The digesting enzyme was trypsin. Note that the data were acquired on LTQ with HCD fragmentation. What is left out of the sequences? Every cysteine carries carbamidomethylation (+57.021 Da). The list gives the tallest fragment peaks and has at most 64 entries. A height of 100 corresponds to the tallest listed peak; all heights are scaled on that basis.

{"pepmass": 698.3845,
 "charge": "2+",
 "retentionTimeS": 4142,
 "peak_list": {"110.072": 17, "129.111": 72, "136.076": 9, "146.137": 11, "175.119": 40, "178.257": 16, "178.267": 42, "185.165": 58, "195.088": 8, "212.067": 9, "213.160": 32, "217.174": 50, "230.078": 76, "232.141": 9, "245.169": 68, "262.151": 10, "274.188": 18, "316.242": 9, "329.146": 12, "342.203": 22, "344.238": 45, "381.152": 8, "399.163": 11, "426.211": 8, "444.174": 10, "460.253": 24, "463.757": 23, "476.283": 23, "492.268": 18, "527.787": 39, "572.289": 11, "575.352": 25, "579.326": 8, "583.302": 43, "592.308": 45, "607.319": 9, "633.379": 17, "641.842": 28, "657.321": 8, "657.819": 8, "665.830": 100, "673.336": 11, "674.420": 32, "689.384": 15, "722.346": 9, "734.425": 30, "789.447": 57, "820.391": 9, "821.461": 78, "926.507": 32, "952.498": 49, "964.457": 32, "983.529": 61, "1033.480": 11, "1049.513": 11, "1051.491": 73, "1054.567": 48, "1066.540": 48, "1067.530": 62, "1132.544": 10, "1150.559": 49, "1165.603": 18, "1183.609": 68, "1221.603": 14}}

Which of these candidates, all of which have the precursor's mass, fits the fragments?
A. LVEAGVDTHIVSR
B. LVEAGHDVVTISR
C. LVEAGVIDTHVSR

The peptide is LVEAGHDVVTISR (B).

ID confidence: 99%
Fragment assignments: {"110.07": "imm H", "175.12": "y1", "185.17": "a2", "195.09": "int. GH", "213.16": "b2", "262.15": "y2", "342.20": "b3", "381.15": "int. AGHD", "463.76": "y8^2", "476.28": "y4", "492.27": "y9^2", "527.79": "y10^2", "575.35": "y5", "579.33": "a6", "583.30": "y11-H2O^2", "592.31": "y11^2", "607.32": "b6", "641.84": "y12^2", "674.42": "y6", "689.38": "prec-H2O^2", "722.35": "b7", "789.45": "y7", "926.51": "y8", "983.53": "y9", "1054.57": "y10", "1165.60": "y11-H2O", "1183.61": "y11"}